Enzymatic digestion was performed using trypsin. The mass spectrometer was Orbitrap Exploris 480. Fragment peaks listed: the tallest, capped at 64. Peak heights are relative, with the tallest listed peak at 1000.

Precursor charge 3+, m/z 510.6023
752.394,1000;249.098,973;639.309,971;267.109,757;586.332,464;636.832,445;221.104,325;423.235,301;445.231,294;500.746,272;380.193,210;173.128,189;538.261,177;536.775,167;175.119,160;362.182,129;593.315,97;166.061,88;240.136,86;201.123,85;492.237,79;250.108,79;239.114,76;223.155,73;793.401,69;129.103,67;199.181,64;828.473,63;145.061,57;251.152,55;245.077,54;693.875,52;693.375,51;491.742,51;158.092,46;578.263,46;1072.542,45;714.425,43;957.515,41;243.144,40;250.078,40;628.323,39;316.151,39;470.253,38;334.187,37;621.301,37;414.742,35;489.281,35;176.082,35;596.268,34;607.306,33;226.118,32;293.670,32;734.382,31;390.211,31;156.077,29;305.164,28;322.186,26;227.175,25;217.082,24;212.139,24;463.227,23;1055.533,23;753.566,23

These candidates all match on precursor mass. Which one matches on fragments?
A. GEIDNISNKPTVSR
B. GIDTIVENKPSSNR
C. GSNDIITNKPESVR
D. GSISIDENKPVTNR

D.

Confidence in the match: 99%
Fragment ions: 586.332 = y5+, 636.832 = y11++, 536.775 = y9++, 175.119 = y1+, 593.315 = y10++, 240.136 = b3-H2O+, 828.473 = y7+, 145.061 = b2+, 693.875 = y12++ iso1, 693.375 = y12++, 158.092 = y1-NH3+, 1072.542 = y9+, 714.425 = y6+, 957.515 = y8+, 628.323 = y11-NH3++, 316.151 = int. SID, 470.253 = y8-H2O++, 414.742 = y7++, 489.281 = y4+, 293.670 = y5++, 390.211 = y3+
Probable second peptide in the scan: EHITDTFR (2+, m/z 509.75): 267.109 = b2+, 322.186 = y2+, 380.193 = b3+, 423.235 = y3+, 538.261 = y4+, 596.268 = b5+, 639.309 = y5+, 752.394 = y6+